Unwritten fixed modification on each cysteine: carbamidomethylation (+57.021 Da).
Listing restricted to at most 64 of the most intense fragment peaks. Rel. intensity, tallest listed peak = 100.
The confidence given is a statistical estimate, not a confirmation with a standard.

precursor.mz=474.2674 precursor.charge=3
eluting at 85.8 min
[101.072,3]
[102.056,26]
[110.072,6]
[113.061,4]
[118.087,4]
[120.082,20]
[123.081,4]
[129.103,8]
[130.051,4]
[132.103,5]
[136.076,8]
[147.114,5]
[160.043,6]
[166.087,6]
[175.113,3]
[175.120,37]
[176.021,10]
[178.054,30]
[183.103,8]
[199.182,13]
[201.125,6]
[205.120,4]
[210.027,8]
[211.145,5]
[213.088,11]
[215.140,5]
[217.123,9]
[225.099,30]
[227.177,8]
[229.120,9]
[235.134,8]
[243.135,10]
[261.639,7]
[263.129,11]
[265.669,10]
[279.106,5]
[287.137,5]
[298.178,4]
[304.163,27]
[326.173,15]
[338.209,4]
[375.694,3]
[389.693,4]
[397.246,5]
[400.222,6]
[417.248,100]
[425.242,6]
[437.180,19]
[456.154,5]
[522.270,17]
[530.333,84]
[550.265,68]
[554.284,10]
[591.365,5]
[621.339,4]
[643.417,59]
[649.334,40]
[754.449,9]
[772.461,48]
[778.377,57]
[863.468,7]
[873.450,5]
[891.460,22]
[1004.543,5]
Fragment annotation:
imm(E)	102.056
imm(H)	110.072
y1	175.120
int(LL-CO)	199.182
int(DI-CO)	201.125
int(PD)	213.088
int(EL-CO)	215.140
b2	225.099
int(LL)	227.177
int(DI)	229.120
int(EL)	243.135
y4++	265.669
y2-NH3	287.137
y2	304.163
int(PDI)	326.173
b7++	389.693
y3-NH3	400.222
y3	417.248
int(PDIV)	425.242
b4	437.180
a5	522.270
y4	530.333
b5	550.265
int(PDIVE)	554.284
a6	621.339
y5	643.417
b6	649.334
y6-H2O	754.449
y6	772.461
b7	778.377
a8	863.468
b8-H2O	873.450
b8	891.460
b9	1004.543
ID: SHPDIVELLLER, 99%
Chemical formula: C63H105N17O20; Monoisotopic mass: 1419.7722 Da; Backbone bonds with an ion: 9 of 11; Precursor neutral mass: 1419.780 Da

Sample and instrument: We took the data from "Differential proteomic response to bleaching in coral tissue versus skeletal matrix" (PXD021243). Sample conditions: organism: Montipora capitata; material: skeletal matrix; treatment: non-bleached. The digest was prepared with trypsin. Fragmentation was carried out by HCD, with Q Exactive as the instrument.